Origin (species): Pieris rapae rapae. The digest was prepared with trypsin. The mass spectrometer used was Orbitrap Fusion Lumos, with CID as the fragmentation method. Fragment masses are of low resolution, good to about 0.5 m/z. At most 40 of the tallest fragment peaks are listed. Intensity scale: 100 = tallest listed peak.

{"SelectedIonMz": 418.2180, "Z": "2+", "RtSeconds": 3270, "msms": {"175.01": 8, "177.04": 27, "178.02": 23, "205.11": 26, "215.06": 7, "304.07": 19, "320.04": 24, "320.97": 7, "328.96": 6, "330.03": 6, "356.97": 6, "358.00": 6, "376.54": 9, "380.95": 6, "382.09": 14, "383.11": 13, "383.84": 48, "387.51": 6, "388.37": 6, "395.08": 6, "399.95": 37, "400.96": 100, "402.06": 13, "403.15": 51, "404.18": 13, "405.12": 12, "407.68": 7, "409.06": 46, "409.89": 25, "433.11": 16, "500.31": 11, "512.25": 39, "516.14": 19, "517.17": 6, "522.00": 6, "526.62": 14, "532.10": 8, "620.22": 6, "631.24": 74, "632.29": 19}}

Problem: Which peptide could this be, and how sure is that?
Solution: GFDIVER
Probability correct: 95%
Close rivals: none close

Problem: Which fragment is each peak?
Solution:
175.01 → y1
177.04 → a2
205.11 → b2
304.07 → y2
320.04 → b3
403.15 → y3
404.18 → y3 13C
409.06 → precursor-H2O(2+)
433.11 → b4
516.14 → y4
517.17 → y4 13C
532.10 → b5
631.24 → y5
632.29 → y5 13C

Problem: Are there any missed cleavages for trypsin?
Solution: No missed sites.